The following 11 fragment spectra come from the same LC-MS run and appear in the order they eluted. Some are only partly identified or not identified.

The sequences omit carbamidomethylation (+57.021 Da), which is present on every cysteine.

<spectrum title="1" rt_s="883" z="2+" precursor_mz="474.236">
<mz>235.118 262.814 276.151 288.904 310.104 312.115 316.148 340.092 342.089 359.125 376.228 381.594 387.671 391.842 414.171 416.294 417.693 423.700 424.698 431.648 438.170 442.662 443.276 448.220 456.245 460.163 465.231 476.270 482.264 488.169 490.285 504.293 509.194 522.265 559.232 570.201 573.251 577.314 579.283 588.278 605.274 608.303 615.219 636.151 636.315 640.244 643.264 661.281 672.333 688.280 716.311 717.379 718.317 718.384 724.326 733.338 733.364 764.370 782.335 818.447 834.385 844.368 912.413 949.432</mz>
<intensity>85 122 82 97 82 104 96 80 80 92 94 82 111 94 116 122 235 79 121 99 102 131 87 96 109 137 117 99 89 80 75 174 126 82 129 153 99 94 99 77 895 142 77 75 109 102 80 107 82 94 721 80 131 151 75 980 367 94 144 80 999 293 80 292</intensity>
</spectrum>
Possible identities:
  LTQDDVEK, 95%
Bond coverage: 5 of 7
Observed mass: 946.457 Da
Ions assigned: {"834.385": "y7", "733.338": "y6", "605.274": "y5", "716.311": "y6-NH3", "417.693": "y7 2+", "460.163": "internal TQDD", "465.231": "prec-H2O 2+", "573.251": "b5", "276.151": "y2", "672.333": "b6"}

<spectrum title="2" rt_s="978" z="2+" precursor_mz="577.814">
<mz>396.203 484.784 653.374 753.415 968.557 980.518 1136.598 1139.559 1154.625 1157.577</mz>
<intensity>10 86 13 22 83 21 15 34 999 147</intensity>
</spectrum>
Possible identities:
  ADQAVRPIER, 60%
Observed mass: 1153.613 Da
Ions assigned: {"1154.625": "prec", "484.784": "y8 2+", "968.557": "y8", "980.518": "b9", "653.374": "y5-NH3"}

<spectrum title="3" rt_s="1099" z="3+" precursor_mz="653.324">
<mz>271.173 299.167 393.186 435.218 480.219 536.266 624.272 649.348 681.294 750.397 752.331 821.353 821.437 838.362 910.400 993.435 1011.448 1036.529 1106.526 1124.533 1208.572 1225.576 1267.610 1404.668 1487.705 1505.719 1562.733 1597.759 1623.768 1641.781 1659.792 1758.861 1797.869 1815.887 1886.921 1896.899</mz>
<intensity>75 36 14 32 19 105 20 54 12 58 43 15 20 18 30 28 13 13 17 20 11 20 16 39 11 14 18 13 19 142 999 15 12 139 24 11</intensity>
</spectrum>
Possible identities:
  AAGVPGTHSGSGASATITSSGGK, 90%
  AAGVPGTHSGAGSSATITSSGGK, 5%
More than one sequence is compatible with the scan.
Bond coverage: 14 of 22
Observed mass: 1956.950 Da
Ions assigned, assuming the first: {"1659.792": "y19", "1641.781": "y19-H2O", "1815.887": "y21", "536.266": "y6", "750.397": "y8", "649.348": "y7", "1404.668": "y16", "299.167": "b4", "435.218": "y5", "1886.921": "y22", "821.437": "y9", "480.219": "internal PGTHS", "1562.733": "y18", "1106.526": "y13-NH3", "1267.610": "y15", "1758.861": "y20", "1505.719": "y17", "393.186": "internal PGTH", "1036.529": "y12", "1797.869": "y21-H2O", "1487.705": "y17-H2O", "1208.572": "b15"}

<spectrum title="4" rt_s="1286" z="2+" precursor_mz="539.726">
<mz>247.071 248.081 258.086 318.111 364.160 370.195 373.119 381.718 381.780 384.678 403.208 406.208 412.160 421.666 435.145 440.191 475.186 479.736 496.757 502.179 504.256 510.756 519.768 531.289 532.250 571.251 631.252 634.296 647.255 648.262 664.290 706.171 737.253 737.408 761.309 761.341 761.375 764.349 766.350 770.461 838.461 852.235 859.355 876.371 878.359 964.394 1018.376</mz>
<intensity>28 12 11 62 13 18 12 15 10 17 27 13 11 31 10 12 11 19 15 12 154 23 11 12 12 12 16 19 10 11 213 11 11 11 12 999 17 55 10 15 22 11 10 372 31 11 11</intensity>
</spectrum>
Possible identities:
  AMDPCTMPR, 99%
Bond coverage: 5 of 8
Observed mass: 1077.437 Da
Ions assigned: {"761.341": "y6", "876.371": "y7", "664.290": "y5", "504.256": "y4", "318.111": "b3", "403.208": "y3", "373.119": "internal DPC", "859.355": "y7-NH3", "647.255": "y5-NH3"}

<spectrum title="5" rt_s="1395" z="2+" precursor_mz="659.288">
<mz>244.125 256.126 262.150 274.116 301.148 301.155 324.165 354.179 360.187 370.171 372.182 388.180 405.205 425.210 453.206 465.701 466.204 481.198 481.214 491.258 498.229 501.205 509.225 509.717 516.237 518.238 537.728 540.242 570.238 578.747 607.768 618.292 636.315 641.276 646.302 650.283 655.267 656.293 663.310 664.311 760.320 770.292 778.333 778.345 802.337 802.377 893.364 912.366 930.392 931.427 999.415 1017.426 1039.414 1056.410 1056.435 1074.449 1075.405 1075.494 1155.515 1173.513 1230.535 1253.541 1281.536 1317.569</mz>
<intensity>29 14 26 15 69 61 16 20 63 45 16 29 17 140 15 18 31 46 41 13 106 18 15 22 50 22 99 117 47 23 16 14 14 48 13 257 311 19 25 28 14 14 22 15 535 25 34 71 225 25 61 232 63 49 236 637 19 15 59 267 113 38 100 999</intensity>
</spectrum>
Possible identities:
  SGVGSQFDDYSR, 99%
Bond coverage: 10 of 11
Observed mass: 1316.561 Da
Ions assigned: {"1317.569": "prec", "1074.449": "y9", "802.337": "y6", "655.267": "y5", "1173.513": "y10", "650.283": "prec-H2O 2+", "1056.435": "b10", "1017.426": "y8", "930.392": "y7", "425.210": "y3", "540.242": "y4", "1230.535": "y11", "498.229": "b6-H2O", "537.728": "y9 2+", "301.148": "b4", "360.187": "a5", "1039.414": "b10-NH3", "999.415": "y8-H2O", "1155.515": "y10-H2O", "516.237": "b6", "370.171": "b5-H2O", "893.364": "b9", "388.180": "b5", "244.125": "b3", "262.150": "y2", "663.310": "b7", "578.747": "y10-NH3 2+", "778.333": "b8", "465.701": "y7 2+", "760.320": "b8-H2O"}

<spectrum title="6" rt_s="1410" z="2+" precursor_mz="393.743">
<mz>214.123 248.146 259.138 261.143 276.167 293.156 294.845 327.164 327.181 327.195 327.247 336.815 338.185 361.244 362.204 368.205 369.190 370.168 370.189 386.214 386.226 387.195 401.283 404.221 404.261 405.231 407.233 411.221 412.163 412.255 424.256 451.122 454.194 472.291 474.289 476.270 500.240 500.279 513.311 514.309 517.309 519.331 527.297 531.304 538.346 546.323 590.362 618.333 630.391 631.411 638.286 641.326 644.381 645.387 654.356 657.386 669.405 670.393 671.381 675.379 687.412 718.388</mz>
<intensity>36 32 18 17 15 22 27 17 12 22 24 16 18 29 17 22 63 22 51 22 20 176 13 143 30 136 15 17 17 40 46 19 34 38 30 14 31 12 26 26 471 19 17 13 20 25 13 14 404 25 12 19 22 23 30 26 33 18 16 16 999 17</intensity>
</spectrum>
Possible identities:
  VGLIQTR, 99%
Bond coverage: 5 of 6
Observed mass: 785.471 Da
Ions assigned: {"687.412": "y6", "517.309": "y4", "630.391": "y5", "387.195": "y3-NH3", "404.221": "y3", "412.255": "internal GLIQ", "669.405": "y6-H2O", "386.214": "y3-H2O", "259.138": "y2-NH3", "670.393": "y6-NH3", "276.167": "y2", "500.279": "y4-NH3"}

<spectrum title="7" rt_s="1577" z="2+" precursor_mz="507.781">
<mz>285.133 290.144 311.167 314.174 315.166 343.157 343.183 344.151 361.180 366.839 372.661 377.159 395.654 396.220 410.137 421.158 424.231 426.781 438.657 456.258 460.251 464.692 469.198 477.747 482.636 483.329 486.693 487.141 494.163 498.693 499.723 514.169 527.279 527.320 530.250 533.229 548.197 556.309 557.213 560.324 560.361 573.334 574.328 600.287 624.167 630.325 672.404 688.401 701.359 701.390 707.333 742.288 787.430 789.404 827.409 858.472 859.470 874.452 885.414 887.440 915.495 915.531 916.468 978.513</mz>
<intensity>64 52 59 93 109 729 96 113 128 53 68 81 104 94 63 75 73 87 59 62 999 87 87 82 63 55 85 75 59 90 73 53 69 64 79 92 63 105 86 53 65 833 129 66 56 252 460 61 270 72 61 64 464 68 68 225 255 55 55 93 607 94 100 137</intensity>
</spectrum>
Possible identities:
  VGADVLVADR, 99%
Bond coverage: 8 of 9
Observed mass: 1013.547 Da
Ions assigned: {"460.251": "y4", "573.334": "y5", "343.157": "b4", "915.495": "y9", "787.430": "y7", "672.404": "y6", "858.472": "y8", "361.180": "y3", "344.151": "y3-NH3", "315.166": "a4", "556.309": "y5-NH3", "290.144": "y2"}

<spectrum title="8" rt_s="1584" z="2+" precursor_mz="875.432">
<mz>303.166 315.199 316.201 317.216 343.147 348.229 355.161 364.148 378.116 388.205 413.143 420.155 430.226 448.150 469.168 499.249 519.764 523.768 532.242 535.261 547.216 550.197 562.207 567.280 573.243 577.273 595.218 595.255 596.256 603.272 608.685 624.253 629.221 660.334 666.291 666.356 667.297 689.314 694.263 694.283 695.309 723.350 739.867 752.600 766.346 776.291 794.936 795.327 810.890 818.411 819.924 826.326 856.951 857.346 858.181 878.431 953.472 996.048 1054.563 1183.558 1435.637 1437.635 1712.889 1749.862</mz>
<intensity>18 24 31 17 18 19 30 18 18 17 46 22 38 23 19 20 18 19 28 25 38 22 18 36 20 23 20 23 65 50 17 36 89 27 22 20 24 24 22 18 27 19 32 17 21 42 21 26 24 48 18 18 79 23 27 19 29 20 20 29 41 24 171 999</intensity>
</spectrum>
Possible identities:
  DGVLNIDHGYVHDPAK, 90%
Bond coverage: 6 of 15
Observed mass: 1748.849 Da
Ions assigned: {"1435.637": "b13", "430.226": "y4", "567.280": "y5", "739.867": "y13 2+", "1183.558": "b11", "315.199": "y3", "666.356": "y6", "499.249": "b5"}

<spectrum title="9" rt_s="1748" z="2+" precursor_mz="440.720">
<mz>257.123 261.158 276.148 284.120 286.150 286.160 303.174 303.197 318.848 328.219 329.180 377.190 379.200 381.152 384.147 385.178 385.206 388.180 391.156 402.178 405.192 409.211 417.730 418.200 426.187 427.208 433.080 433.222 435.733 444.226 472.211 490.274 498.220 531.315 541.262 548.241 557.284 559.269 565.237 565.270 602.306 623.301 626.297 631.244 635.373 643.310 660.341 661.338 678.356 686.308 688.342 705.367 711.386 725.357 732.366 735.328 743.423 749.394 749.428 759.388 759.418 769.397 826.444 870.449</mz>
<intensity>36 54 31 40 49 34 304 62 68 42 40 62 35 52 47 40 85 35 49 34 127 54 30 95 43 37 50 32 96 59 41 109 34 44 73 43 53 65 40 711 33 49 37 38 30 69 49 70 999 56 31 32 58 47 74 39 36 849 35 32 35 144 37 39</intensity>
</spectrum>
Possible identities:
  MALFDQR, 99%
Bond coverage: 5 of 6
Observed mass: 879.425 Da
Ions assigned: {"678.356": "y5", "749.394": "y6", "565.270": "y4", "303.174": "y2", "418.200": "y3", "732.366": "y6-NH3", "661.338": "y5-NH3", "261.158": "internal LF", "286.150": "y2-NH3", "660.341": "y5-H2O", "548.241": "y4-NH3"}

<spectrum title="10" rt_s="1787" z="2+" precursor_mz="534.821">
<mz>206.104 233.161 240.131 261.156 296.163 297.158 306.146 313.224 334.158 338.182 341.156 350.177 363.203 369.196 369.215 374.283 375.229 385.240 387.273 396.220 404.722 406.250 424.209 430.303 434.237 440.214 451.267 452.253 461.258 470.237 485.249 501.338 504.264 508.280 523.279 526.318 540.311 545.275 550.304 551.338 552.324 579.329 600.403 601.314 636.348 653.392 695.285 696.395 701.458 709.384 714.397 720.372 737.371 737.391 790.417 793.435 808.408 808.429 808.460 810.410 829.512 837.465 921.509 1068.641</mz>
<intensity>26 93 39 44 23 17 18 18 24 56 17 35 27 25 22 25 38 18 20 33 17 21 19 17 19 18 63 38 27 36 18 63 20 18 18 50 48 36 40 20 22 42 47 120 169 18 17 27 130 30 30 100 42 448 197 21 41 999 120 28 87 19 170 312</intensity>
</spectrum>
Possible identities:
  [Gln->pyro-Glu]-QKQTVAGLLK, 90%
Bond coverage: 5 of 9
Observed mass: 1067.627 Da
Ions assigned: {"1068.641": "prec", "701.458": "y7", "829.512": "y8", "501.338": "y5", "526.318": "prec-NH3 2+", "600.403": "y6", "550.304": "b5-H2O", "240.131": "b2", "350.177": "b3-H2O", "396.220": "b8-H2O 2+", "406.250": "y8-H2O 2+", "430.303": "y4"}
Likely interfering peptide: FLATGQLYR/2 at m/z 534.79, with b2 261.156, y2 338.182, y3 451.267, y5 636.348, y6 737.391, y7 808.429, y8 921.509

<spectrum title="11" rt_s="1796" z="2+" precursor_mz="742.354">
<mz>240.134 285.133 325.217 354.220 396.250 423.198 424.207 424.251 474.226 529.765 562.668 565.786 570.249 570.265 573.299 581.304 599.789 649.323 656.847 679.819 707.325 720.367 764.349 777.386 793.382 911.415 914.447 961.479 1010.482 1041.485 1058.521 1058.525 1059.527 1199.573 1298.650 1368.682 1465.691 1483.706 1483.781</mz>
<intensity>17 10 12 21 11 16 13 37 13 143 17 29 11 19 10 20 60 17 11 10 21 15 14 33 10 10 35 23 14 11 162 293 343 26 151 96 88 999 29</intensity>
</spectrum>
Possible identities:
  DGIHFHGFVPSDR, 90%
Bond coverage: 8 of 12
Observed mass: 1482.693 Da
Ions assigned: {"1483.706": "prec", "1368.682": "y12", "599.789": "y10 2+", "914.447": "y8", "777.386": "y7", "707.325": "b6", "570.265": "b5", "423.198": "b4", "720.367": "y6", "1010.482": "b9", "764.349": "b7", "474.226": "y4", "911.415": "b8", "573.299": "y5"}
Likely interfering peptide: LAPAAPPAPDFSTAR/2 at m/z 741.39, with b5 424.251, y5 581.304, y7 793.382, y10 1058.525

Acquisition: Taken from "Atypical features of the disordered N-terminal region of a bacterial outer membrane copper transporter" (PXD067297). Sample origin: Caulobacter vibrioides NA1000. Sample conditions: strain: NA1000; medium: PYE. Digested with trypsin. The spectra were recorded on timsTOF Pro.